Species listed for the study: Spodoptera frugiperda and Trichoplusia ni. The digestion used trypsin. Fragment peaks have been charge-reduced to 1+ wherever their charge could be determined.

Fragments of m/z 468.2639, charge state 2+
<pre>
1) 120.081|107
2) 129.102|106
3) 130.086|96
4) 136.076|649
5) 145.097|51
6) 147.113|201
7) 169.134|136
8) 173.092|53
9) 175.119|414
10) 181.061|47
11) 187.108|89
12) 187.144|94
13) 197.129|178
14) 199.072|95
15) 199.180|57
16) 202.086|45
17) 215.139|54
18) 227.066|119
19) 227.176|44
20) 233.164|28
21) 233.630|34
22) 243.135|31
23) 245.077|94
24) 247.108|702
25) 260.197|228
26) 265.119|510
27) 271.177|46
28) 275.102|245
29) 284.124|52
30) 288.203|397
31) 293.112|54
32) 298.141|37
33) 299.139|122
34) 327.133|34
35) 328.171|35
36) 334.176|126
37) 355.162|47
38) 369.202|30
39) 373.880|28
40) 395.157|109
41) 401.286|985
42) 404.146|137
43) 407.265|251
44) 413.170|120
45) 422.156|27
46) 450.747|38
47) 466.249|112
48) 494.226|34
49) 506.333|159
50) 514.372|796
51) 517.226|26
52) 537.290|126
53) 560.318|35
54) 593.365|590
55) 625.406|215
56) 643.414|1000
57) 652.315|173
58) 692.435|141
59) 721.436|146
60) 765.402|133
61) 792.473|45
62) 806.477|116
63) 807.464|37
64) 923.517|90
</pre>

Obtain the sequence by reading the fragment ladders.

Precursor record: m/z 468.2639 | charge 2+ | neutral mass 934.513 Da.

For the y series, read from the C-terminus and start from water plus a proton (19.018):
y1 175.119: +156.101 = R
y2 288.203: +113.084 = L/I
y3 401.286: +113.083 = L/I
y4 514.372: +113.086 = L/I
y5 643.414: +129.042 = E
y6 806.477: +163.063 = Y
Final y -> MH+: 129.04 = E

b series, N-terminal residue first, counted from a proton (1.007):
b2 293.112: +292.105 = a gap that could be E + Y
b3 422.156: +129.044 = E

The matching peptide is EYEILLR; 934.512 Da is its calculated mass. Caveat: nothing in these steps tells L from I.

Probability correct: 99%
Peak annotations: imm. Y at 136.08, y1 at 175.12, int(IL-CO) at 199.18, int(EI-CO) at 215.14, int(IL) at 227.18, int(EI) at 243.14, a2 at 265.12, y2-NH3 at 271.18, b2-H2O at 275.10, y2 at 288.20, b2 at 293.11, y3 at 401.29, b3-H2O at 404.15, b3 at 422.16, y4 at 514.37, b4-H2O at 517.23, y5-H2O at 625.41, y5 at 643.41, y6 at 806.48